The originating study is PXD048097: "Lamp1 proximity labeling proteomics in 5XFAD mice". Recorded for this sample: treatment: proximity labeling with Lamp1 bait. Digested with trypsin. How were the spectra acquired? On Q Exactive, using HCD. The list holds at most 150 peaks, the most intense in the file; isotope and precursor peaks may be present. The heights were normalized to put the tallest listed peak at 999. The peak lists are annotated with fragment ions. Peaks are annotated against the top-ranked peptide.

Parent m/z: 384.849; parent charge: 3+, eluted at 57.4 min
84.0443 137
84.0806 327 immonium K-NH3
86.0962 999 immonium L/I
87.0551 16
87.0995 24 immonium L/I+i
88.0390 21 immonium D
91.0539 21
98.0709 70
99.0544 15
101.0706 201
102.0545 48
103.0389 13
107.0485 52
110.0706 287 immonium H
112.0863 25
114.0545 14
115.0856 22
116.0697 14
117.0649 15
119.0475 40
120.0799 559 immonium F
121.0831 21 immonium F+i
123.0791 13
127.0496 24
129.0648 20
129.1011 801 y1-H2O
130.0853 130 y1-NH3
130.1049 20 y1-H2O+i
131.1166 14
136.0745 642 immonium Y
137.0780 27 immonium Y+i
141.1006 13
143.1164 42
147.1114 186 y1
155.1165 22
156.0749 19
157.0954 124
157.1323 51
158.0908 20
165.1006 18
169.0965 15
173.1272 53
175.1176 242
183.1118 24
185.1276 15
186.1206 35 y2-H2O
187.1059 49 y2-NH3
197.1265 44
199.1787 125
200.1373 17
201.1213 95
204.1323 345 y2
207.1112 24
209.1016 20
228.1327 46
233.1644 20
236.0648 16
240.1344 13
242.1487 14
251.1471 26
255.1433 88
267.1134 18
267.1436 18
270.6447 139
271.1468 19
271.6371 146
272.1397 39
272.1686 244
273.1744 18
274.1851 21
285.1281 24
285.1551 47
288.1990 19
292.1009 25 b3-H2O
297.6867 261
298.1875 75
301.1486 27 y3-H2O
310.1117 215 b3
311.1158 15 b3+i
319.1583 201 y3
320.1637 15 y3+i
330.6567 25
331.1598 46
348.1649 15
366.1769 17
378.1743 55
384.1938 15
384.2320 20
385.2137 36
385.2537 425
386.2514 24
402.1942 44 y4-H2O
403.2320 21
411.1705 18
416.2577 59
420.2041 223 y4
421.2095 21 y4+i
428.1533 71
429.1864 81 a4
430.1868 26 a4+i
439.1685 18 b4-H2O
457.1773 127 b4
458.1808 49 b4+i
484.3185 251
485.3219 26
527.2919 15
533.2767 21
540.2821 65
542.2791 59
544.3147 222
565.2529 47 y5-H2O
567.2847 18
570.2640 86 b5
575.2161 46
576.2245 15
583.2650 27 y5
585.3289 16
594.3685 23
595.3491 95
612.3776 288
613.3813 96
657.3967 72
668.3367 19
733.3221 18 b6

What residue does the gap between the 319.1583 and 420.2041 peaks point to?
Between the peaks lies a gap of 101.0458, matching threonine (T), for which the residue mass is 101.0477.

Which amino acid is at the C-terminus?
Lysine, written K.

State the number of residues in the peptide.
Residues: 10.

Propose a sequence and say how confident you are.
GDHFLYTN(+0.98)GK, 99%

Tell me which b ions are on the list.
b3, b4, b5 and b6.

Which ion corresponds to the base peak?
The signal at m/z 86.0962 is annotated immonium L/I: the immonium ion of leucine or isoleucine.

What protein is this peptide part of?
WD repeat-containing protein 1 (Wdr1, O88342), residues 29 to 38.